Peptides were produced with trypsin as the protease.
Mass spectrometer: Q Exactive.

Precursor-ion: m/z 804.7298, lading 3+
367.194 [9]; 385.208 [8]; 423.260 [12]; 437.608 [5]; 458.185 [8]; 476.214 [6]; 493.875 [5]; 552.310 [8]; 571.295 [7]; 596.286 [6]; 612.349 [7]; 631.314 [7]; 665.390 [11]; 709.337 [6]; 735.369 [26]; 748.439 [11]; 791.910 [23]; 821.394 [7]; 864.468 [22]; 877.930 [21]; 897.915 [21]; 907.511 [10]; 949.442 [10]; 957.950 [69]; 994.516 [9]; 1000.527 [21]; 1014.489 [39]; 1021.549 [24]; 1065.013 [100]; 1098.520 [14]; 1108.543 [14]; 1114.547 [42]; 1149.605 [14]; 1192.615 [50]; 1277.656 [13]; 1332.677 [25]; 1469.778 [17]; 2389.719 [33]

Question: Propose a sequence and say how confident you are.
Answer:
* SPVTIC(+57.02)GDIHGQFHDLAELFR (secure)

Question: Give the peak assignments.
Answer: y6 = 748.44, y8 +HD = 1000.53, y11 +GQF = 1332.68, y12++ +H = 735.37, y13++ +I = 791.91, y15++ +GD = 877.93, y16++ +C(+57.02) = 957.95, y17++ +I = 1014.49, y18++ +T = 1065.01, y19++ +V = 1114.55, b4 = 385.21, y16-NH3++ = 949.44, b4-H2O = 367.19, PVTIC(+57.02) internal = 571.30

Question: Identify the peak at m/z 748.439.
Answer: It is y6 at m/z 748.439: the last 6 residues (LAELFR), charge 1+.

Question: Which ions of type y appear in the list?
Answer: y6, y8, y11, y12, y13, y15, y16, y17, y18 and y19.